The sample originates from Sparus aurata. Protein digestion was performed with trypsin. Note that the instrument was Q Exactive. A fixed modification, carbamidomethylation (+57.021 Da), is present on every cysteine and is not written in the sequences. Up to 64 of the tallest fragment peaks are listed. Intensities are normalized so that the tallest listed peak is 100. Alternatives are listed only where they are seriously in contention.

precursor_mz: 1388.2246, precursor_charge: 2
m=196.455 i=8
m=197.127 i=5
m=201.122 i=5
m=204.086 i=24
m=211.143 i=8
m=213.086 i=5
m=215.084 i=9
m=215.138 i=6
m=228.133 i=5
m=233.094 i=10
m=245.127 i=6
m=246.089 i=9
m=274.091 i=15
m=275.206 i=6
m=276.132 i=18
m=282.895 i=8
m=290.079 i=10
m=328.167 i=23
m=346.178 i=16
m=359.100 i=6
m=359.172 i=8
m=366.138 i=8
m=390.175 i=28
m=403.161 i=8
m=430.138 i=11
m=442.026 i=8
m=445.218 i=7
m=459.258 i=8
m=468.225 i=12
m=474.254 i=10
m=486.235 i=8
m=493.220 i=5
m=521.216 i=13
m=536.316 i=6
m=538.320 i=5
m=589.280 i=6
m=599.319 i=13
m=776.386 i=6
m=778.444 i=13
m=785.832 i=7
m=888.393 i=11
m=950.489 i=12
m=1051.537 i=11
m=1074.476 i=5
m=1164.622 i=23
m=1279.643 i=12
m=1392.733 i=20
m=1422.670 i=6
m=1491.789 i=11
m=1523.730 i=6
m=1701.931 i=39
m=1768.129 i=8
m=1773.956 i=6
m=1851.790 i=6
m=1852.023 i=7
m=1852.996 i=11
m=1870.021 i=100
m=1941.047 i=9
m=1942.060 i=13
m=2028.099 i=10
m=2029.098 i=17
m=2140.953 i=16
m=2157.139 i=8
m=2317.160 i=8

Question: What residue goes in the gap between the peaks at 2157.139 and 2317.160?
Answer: The gap comes to 160.021. The residue that fits is cysteine (C) with carbamidomethylation, residue mass 160.031.

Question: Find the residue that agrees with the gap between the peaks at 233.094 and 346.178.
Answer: With a residue mass of 113.084, leucine or isoleucine (L/I) matches the gap of 113.084.

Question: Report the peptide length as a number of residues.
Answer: 25 residues in total.

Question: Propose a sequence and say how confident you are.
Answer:
1. MTLLCESAPAPLVLDLTGDLENFKK (very high)

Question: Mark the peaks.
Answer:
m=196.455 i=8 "n/a"
m=197.127 i=5 "int TL-H2O"
m=201.122 i=5 "n/a"
m=204.086 i=24 "n/a"
m=211.143 i=8 "int PL"
m=213.086 i=5 "n/a"
m=215.084 i=9 "b2-H2O+"
m=215.138 i=6 "int TL"
m=228.133 i=5 "n/a"
m=233.094 i=10 "b2+"
m=245.127 i=6 "n/a"
m=246.089 i=9 "n/a"
m=274.091 i=15 "n/a"
m=275.206 i=6 "y2+"
m=276.132 i=18 "n/a"
m=282.895 i=8 "n/a"
m=290.079 i=10 "int CE"
m=328.167 i=23 "b3-H2O+"
m=346.178 i=16 "b3+"
m=359.100 i=6 "n/a"
m=359.172 i=8 "n/a"
m=366.138 i=8 "n/a"
m=390.175 i=28 "n/a"
m=403.161 i=8 "int LCE"
m=430.138 i=11 "n/a"
m=442.026 i=8 "n/a"
m=445.218 i=7 "n/a"
m=459.258 i=8 "b4+"
m=468.225 i=12 "n/a"
m=474.254 i=10 "n/a"
m=486.235 i=8 "n/a"
m=493.220 i=5 "n/a"
m=521.216 i=13 "n/a"
m=536.316 i=6 "y4+"
m=538.320 i=5 "int PLVLD"
m=589.280 i=6 "n/a"
m=599.319 i=13 "n/a"
m=776.386 i=6 "n/a"
m=778.444 i=13 "y6+"
m=785.832 i=7 "n/a"
m=888.393 i=11 "b8-H2O+"
m=950.489 i=12 "y8+"
m=1051.537 i=11 "y9+"
m=1074.476 i=5 "n/a"
m=1164.622 i=23 "y10+"
m=1279.643 i=12 "y11+"
m=1392.733 i=20 "y12+"
m=1422.670 i=6 "n/a"
m=1491.789 i=11 "y13+"
m=1523.730 i=6 "n/a"
m=1701.931 i=39 "y15+"
m=1768.129 i=8 "n/a"
m=1773.956 i=6 "n/a"
m=1851.790 i=6 "n/a"
m=1852.023 i=7 "y17-H2O+"
m=1852.996 i=11 "y17-NH3+"
m=1870.021 i=100 "y17+"
m=1941.047 i=9 "y18+"
m=1942.060 i=13 "y18+ iso1"
m=2028.099 i=10 "y19+"
m=2029.098 i=17 "y19+ iso1"
m=2140.953 i=16 "n/a"
m=2157.139 i=8 "y20+"
m=2317.160 i=8 "y21+"

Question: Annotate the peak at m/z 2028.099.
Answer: The ion y19+ accounts for m/z 2028.099: the last 19 residues (SAPAPLVLDLTGDLENFKK), charge 1+.

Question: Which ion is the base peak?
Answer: m/z 1870.021 represents y17+, namely the last 17 residues (PAPLVLDLTGDLENFKK), charge 1+.

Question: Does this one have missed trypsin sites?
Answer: 1, namely after K24.